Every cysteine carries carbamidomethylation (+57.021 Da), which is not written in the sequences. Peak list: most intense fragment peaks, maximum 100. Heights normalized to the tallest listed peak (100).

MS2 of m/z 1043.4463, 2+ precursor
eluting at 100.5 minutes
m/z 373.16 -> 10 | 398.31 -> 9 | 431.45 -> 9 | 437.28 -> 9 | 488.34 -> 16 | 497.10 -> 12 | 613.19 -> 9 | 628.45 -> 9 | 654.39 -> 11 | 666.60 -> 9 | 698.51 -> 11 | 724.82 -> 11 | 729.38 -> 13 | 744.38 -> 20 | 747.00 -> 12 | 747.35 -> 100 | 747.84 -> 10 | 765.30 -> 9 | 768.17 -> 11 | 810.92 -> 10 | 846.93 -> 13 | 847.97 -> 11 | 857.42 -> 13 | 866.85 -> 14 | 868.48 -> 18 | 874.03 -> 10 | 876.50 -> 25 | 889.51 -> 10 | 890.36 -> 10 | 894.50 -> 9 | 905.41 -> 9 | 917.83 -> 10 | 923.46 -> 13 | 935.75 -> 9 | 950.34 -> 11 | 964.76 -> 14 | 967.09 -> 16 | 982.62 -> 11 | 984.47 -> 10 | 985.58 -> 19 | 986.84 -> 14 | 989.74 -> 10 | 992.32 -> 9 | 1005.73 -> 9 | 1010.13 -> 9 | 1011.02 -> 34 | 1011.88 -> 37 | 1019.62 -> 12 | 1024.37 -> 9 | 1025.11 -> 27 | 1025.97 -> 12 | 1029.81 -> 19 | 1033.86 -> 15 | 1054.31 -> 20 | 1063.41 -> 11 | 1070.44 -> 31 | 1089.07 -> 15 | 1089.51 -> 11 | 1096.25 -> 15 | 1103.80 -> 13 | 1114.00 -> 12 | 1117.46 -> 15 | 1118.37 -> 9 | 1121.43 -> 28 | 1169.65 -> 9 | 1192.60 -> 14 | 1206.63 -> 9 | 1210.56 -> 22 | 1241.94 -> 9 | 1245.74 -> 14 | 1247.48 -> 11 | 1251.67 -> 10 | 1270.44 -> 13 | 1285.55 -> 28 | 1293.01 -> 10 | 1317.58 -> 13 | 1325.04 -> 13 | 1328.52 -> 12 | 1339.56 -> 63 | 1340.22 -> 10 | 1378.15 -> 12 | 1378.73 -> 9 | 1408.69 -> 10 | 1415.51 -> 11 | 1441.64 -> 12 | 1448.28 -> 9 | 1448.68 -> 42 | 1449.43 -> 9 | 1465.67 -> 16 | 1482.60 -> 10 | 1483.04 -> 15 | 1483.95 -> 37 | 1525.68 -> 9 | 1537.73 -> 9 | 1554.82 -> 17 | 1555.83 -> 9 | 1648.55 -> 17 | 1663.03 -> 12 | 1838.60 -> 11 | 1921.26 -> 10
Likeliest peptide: IFYDVYDM[+15.9949]FEPTEDGTK
Match probability: 99%
Modifications: oxidation on M8
Formula: C95H132N18O33S
Mass error: -6.9 ppm
Share of listed intensity explained: 23%
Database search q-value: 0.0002
Protein: Rab GDP dissociation inhibitor (AB1Y20_017789, A0AB34JPE9)
Position in protein: 416-432
Neutral mass: 2084.878 Da
Fragment matches: y12++ at 724.82, y7-H2O at 729.38, y7 at 747.35, y8 at 876.50, b8 at 1063.41, b9-H2O at 1192.60, b9 at 1210.56, y11 at 1285.55, b10 at 1339.56, a11 at 1408.69, y12 at 1448.68, b12 at 1537.73

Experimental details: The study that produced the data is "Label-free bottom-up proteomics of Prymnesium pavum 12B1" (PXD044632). Species sampled: Prymnesium parvum. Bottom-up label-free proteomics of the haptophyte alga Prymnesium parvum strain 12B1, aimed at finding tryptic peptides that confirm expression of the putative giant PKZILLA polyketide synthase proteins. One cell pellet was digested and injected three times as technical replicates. The sample: strain: 12B1; material: lyophilized cell pellet; extract: tryptic peptides (urea/SDS lysate). The digest was prepared with trypsin. Acquisition: CID on Orbitrap Fusion. Fragment masses are of low resolution, good to about 0.5 m/z.